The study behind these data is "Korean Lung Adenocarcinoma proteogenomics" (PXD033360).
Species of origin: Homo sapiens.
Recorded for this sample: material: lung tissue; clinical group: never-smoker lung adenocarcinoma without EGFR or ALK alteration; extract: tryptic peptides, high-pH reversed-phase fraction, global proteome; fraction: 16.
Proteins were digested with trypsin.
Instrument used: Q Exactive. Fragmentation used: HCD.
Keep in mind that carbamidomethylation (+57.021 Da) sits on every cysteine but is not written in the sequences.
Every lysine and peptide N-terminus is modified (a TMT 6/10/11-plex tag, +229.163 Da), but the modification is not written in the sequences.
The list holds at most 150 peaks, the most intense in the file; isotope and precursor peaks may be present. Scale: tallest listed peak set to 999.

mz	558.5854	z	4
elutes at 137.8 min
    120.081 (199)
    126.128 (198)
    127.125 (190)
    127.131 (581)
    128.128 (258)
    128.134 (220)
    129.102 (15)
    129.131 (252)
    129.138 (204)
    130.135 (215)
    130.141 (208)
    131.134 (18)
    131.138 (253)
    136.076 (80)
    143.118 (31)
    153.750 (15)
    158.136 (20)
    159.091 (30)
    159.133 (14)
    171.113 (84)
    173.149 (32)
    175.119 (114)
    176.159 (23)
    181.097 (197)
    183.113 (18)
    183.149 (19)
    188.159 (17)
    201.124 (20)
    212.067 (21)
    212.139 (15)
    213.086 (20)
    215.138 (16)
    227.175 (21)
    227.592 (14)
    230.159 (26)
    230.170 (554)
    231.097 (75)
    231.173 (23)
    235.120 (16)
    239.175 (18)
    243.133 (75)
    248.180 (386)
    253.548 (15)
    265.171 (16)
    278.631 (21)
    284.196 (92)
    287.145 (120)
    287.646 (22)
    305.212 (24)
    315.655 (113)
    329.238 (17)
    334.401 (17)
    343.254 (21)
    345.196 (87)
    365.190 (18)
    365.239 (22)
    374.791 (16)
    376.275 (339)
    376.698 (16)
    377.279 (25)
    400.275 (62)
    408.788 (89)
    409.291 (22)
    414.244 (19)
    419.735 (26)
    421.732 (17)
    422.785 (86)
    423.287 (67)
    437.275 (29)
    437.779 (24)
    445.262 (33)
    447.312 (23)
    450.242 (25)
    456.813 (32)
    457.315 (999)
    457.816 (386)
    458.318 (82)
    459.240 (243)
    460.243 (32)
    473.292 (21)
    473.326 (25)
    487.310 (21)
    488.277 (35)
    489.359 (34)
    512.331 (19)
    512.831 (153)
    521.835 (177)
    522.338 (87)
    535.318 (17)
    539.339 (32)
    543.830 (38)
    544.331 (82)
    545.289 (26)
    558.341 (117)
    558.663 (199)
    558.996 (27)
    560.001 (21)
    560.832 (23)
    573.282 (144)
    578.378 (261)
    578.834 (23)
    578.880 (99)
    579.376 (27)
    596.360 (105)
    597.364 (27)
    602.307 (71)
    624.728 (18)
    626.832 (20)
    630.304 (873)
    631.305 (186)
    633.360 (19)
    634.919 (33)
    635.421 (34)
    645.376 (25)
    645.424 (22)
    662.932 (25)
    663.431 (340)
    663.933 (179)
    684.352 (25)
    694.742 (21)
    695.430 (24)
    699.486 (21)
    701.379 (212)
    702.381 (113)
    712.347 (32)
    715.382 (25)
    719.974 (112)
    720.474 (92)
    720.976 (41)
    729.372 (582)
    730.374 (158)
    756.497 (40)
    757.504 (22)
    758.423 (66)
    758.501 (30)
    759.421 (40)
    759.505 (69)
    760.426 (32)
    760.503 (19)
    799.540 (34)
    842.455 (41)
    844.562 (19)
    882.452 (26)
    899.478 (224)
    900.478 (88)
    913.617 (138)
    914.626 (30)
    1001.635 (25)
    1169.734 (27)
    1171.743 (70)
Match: DNNGVIGLLEPM[+15.9949]KK (highly likely)
PTMs: oxidation on M12; Calculated mass: 2230.2964 Da; Explained intensity: 52%; Taxon: Homo sapiens; Precursor neutral mass: 2230.312 Da; Residues whose order the peaks leave open: L8-K13
Ions assigned: tag reporter = 126.13 | tag reporter = 127.13 | tag reporter = 127.13 | tag reporter = 128.13 | tag reporter = 128.13 | tag reporter = 129.13 | tag reporter = 129.14 | tag reporter = 130.14 | tag reporter = 130.14 | tag reporter = 131.13 | tag reporter = 131.14 | cleaved tag = 230.17 | cleaved tag 13C = 231.17 | int(IGL) = 284.20 | b1 = 345.20 | y1 = 376.28 | y1 13C = 377.28 | b2 = 459.24 | b2 13C = 460.24 | a3 = 545.29 | b3 = 573.28 | a4 = 602.31 | b4 = 630.30 | b4 13C = 631.31 | y8-64^2 = 663.43 | y8-64^2 13C = 663.93 | y8^2 = 695.43 | a5 = 701.38 | a5 13C = 702.38 | b5-17 = 712.35 | b5 = 729.37 | b5 13C = 730.37 | b6 = 842.46 | b7-17 = 882.45 | b7 = 899.48 | b7 13C = 900.48 | y4-64 = 913.62 | y4-64 13C = 914.63